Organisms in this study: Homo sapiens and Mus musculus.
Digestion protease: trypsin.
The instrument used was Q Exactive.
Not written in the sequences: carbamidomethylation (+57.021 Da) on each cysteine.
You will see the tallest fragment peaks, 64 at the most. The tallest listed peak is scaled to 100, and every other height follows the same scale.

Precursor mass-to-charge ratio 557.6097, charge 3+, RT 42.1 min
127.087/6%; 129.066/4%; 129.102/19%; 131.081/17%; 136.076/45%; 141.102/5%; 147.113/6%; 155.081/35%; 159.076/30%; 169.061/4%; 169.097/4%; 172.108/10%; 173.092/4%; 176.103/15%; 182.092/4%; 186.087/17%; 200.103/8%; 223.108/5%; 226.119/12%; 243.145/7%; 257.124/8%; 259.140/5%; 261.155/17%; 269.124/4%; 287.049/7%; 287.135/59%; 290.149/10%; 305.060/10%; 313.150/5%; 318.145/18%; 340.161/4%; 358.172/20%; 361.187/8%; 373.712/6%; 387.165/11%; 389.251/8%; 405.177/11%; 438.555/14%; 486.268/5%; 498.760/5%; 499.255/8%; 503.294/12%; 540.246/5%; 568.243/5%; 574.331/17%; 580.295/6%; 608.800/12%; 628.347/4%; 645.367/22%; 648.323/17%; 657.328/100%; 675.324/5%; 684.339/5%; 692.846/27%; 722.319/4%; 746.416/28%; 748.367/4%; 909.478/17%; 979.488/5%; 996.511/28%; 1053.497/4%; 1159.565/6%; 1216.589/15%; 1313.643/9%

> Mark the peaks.
y1 +K 147.113
y2 +N 261.155
y2^2 131.081
y3 +K 389.251
y4 +N 503.294
y5 +A 574.331
y6 +A 645.367
y7 +T 746.416
y7^2 373.712
y8 +Y 909.478
y9 +S 996.511
y9^2 498.760
y10 +Y 1159.565
y10^2 580.295
y11 +G 1216.589
y11^2 608.800
y12 +P 1313.643
y12^2 657.328
y13^2 +A 692.846
b2 +TG 159.076
b3 +Q 287.135
b4 +A 358.172
y1-18 129.102
y2-18 243.145
y4-17 486.268
y6-17 628.347
y9-17 979.488
y12-18^2 648.323
y13-17^2 684.339
y14-17^2 748.367
b3-18 269.124
b4-18 340.161
a3 259.140
int. PG-28 127.087
int. AP-28 141.102
int. PG 155.081
int. AP 169.097
int. QA-28 172.108
int. TA 173.092
int. GQ 186.087
int. QA 200.103
int. APG 226.119
int. GQA 257.124
int. PGY 318.145
int. PGYS 405.177
int. PGYSY 568.243
imm Y 136.076

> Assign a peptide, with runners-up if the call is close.
TGQAPGYSYTAANKNK [secure, 99%]

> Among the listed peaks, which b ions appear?
b2, b3 and b4.

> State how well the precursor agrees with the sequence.
The expected m/z is 557.6093, making the error +0.8 ppm.

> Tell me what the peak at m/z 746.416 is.
m/z 746.416 is assigned as y7, that is, the last 7 residues (TAANKNK), charge 1+.

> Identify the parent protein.
Cytochrome c (CYCS, P99999, Homo sapiens), residues 41 to 56.